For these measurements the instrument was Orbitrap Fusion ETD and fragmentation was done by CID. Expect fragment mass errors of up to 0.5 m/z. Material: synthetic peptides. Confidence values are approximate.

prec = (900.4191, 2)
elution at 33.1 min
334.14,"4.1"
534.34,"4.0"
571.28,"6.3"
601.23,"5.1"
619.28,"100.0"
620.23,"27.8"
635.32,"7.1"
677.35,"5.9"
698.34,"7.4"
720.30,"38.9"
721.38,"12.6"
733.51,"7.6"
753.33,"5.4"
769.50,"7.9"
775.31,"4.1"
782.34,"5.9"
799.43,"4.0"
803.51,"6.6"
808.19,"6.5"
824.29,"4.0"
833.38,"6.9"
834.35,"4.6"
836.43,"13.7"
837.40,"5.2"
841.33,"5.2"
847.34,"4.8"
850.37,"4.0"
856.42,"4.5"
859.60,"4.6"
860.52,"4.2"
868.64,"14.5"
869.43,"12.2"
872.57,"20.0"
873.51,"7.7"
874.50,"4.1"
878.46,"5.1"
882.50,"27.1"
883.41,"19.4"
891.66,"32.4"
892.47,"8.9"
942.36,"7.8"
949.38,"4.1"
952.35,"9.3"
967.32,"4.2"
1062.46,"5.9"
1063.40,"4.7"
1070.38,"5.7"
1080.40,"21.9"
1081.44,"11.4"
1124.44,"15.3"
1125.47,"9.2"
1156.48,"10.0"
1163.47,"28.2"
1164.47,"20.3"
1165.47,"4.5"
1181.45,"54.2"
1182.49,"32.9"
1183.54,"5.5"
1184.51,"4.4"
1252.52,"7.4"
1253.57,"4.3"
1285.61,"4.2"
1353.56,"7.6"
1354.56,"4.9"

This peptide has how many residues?
Its length is 16 residues.

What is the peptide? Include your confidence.
DFALTQGSM(+15.99)ITPSC(+57.02)QK, 0.99

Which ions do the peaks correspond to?
y5 at 619.28 | b11 at 1181.45 | y6 at 720.30 | b11 13C at 1182.49 | precursor-18(2+) at 891.66 | b11-18 at 1163.47 | y5 13C at 620.23 | b10 at 1080.40 | y10 at 1124.44 | y6 13C at 721.38 | b10 13C at 1081.44 | y10 13C at 1125.47 | y14(2+) at 769.50 | y12 at 1353.56 | y11 at 1252.52 | y7 at 833.38 | y12(2+) at 677.35 | b10-18 at 1062.46 | y5-18 at 601.23 | y12 13C at 1354.56 | y7 13C at 834.35 | y11 13C at 1253.57 | b9 at 967.32 | b9-18 at 949.38 | b3 at 334.14 | y9(2+) at 534.34

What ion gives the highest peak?
The ion y5 accounts for m/z 619.28: the last 5 residues (PSCQK), charge 1+.

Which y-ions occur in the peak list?
y5, y6, y7, y9, y10, y11, y12 and y14.

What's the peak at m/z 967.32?
The peak at m/z 967.32 is b9: the first 9 residues (DFALTQGSM), charge 1+.

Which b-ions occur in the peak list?
b3, b9, b10 and b11.